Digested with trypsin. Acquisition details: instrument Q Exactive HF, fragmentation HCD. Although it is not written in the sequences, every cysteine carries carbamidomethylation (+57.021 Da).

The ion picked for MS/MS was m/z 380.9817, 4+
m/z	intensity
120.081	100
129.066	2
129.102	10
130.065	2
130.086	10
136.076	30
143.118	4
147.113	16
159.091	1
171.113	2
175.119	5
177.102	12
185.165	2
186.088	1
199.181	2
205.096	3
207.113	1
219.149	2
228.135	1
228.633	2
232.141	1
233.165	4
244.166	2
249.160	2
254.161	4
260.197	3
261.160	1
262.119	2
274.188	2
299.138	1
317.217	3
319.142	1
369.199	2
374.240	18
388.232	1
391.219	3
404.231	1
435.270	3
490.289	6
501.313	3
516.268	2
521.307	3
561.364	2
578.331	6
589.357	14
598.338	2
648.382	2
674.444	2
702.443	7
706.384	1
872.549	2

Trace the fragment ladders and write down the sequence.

Neutral mass 1519.898 Da (precursor m/z 380.9817, 4+).

In the y series, reading runs from the C-terminus and begins at water plus a proton (19.018):
y1 147.113: +128.095 = K
y2 260.197: +113.084 = L/I
y3 317.217: +57.020 = G
y4 374.240: +57.023 = G
y5 521.307: +147.067 = F
y6 578.331: +57.024 = G
y(n) 706.384: +128.053 = a gap that fits Q, or A + G (order open)
Step from the last y ion to MH+: 814.52 = residues left unassigned

Start at 1.007 (a proton) and follow the b series from the N-terminus:
b2 254.161: +253.154 = a gap that fits P + R (order open)
b3 391.219: +137.058 = H
b4 490.289: +99.070 = V
b5 589.357: +99.068 = V
b6 702.443: +113.086 = L/I
b8 872.549: +170.106 = a gap that fits A + V, or G + L/I (order open)

From b 702.443, y 706.384 and the neutral mass: 113.09 = L/I
From b 872.549, y 706.384 and the neutral mass: 57.02 = G
From b 872.549, y 578.331 and the neutral mass: 71.03 = A

The steps fix {253.154}HVVLLGAGFGGLK, where a mass stands for residues that they leave open. Each L may be isoleucine.

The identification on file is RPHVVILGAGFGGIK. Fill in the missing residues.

RP accounts for the 253.154 gap (calc. 253.154).
Peptide mass: 1519.899 Da (calculated).

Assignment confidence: 99%
Fragment matches: 120.08 imm F, 129.07 int(GA), 129.10 y1-H2O, 130.09 y1-NH3, 143.12 int(LG-CO), 147.11 y1, 171.11 int(LG), 177.10 int(GF-CO), 186.09 int(GAG), 205.10 int(GF), 228.14 int(GGI), 254.16 b2, 260.20 y2, 261.16 y5++, 262.12 int(GFG), 317.22 y3, 319.14 int(GFGG), 374.24 y4, 391.22 b3, 490.29 b4, 521.31 y5, 561.36 a5, 578.33 y6, 589.36 b5, 674.44 a6, 702.44 b6, 706.38 y8, 872.55 b8